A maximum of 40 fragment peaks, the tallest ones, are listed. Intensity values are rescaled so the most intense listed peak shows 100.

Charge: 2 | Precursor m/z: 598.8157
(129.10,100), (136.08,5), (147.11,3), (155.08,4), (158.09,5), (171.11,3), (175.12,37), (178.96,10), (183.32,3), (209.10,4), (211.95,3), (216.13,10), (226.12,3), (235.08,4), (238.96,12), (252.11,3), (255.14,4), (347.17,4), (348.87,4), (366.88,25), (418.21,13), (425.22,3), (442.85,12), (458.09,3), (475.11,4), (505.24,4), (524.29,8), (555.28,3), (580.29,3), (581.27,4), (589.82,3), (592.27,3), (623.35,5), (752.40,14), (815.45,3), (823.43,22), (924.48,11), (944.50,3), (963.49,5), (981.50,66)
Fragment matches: imm(Y) (136.08), y1-NH3+ (158.09), y1+ (175.12), b2+ (216.13), b3-H2O+ (255.14), y3+ (425.22), y4+ (524.29), precursor-H2O++ (589.82), y5+ (623.35), y6+ (752.40), y7+ (823.43), y8+ (924.48), y9-H2O+ (963.49), y9+ (981.50)
Candidate: SKGTAEVVYSR
Chance of being right: 99%
PTMs: none; Molecular formula: C51H85N15O18; Share of listed intensity explained: 45%; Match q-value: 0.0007; Observed mass: 1195.617 Da; Order not shown by the fragments: S1-K2, Y9-S10

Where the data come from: Derived from Arabidopsis thaliana. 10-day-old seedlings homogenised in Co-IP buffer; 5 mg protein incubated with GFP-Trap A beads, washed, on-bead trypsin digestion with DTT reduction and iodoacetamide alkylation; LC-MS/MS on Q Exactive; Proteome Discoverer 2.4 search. Sample conditions: material: seedlings; genotype: expressing LTi6b-GFP; treatment: control bait LTi6b-GFP; time: 10 days old; extract: GFP-Trap immunoprecipitation, on-bead trypsin digest. The protease used was trypsin. Spectra were acquired by HCD fragmentation; the instrument was Q Exactive.